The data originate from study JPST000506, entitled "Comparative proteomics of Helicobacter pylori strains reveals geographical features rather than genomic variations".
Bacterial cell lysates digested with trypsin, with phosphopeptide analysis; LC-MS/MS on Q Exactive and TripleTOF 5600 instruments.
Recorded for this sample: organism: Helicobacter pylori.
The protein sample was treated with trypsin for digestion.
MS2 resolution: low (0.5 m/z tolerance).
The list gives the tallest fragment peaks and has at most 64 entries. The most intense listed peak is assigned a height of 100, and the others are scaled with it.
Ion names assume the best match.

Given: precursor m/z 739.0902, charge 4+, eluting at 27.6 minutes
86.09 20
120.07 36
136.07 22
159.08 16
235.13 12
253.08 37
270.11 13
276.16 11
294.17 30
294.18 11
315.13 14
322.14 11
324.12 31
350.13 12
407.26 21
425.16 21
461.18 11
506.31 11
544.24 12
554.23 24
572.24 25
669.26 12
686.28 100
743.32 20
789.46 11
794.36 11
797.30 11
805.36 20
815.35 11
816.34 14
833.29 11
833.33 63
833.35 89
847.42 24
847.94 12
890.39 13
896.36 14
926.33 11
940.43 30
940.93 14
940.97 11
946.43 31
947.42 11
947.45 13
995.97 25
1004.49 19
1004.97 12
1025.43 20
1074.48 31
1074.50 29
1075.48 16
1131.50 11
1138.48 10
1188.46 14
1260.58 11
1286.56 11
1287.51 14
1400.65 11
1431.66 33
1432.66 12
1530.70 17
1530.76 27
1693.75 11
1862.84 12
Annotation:
ion	m/z
y2 +FK	294.17
y3 +L	407.26
y4 +V	506.31
y11	1431.66
y12 +V	1530.76
y13 +Y	1693.75
y13^2	847.42
y14^2 +W	940.43
y15^2 +Q	1004.49
b2 +DH	253.08
b3 +A	324.12
b4 +T	425.16
b5 +F	572.24
b6 +N	686.28
b7 +F	833.35
b8 +L	946.43
b9 +Q	1074.48
b10 +W	1260.58
y2-H2O	276.16
y14-NH3	1862.84
b2-H2O	235.13
b5-H2O	554.23
b6-NH3	669.26
b7-H2O	815.35
b7-NH3	816.34
a5 or y8^2	544.24
b13^2 or a7	805.36
y15-NH3^2 or y15-H2O^2	995.97
immonium L/I	86.09
immonium F	120.07
immonium Y	136.07
immonium W	159.08
b8 isotope	947.42
y11 isotope	1432.66
Putative IDs: {"DHATFNFLQWYVSEQH(+57.02)EEEVLFK": "35%", "DHATFNFLQWYVSEQHEEE(+57.02)VLFK": "30%", "DHATFNFLQWYVSEQHEE(+57.02)EVLFK": "10%", "DHATFNFLQWYVSEQHE(+57.02)EEVLFK": "10%"}
Source protein: Bacterial non-heme ferritin (ftnA, P52093)